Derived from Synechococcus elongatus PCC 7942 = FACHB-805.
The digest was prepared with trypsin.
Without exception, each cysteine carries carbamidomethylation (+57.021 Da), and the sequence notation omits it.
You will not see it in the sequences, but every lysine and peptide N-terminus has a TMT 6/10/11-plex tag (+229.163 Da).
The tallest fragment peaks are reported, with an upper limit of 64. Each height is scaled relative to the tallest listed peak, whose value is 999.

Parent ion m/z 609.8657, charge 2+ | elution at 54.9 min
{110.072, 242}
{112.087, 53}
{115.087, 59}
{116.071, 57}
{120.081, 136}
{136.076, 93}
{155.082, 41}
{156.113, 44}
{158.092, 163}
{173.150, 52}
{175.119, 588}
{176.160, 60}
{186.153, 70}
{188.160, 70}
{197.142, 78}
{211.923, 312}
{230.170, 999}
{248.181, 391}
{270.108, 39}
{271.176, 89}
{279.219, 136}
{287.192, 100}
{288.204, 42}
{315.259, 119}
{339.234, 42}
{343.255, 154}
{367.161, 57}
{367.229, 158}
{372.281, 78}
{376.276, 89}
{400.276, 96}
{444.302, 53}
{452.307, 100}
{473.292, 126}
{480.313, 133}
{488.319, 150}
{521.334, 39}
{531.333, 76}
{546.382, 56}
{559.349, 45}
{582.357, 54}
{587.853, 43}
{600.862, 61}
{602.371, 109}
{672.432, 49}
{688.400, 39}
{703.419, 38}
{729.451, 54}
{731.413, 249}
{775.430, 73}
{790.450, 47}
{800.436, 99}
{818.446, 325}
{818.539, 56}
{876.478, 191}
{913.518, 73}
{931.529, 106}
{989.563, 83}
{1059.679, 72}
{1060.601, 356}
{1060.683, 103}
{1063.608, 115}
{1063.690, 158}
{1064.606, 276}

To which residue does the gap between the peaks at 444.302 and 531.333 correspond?
The two peaks differ by 87.031; this matches serine (S), residue mass 87.032.

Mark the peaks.
mz,ion
175.12,y1 +R
288.20,y2 +L
488.32,y4 +SL
688.40,y6 +AE
775.43,y7 +S
876.48,y8 +T
343.26,b1 +L
444.30,b2 +T
531.33,b3 +S
602.37,b4 +A
731.41,b5 +E
818.45,b6 +S
931.53,b7 +L
158.09,y1-17
271.18,y2-17
800.44,b6-18
913.52,b7-18
315.26,a1
703.42,a5
790.45,a6
600.86,prec-18^2
112.09,R-17 immonium
230.17,intact tag

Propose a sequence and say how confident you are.
LTSAESLLR (confidence 99%)

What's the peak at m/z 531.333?
For m/z 531.333, the assignment is b3: the first 3 residues (LTS), charge 1+.

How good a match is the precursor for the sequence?
The mass error is -1.1 ppm, as the calculated m/z is 609.8664.

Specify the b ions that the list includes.
b1, b2, b3, b4, b5, b6 and b7.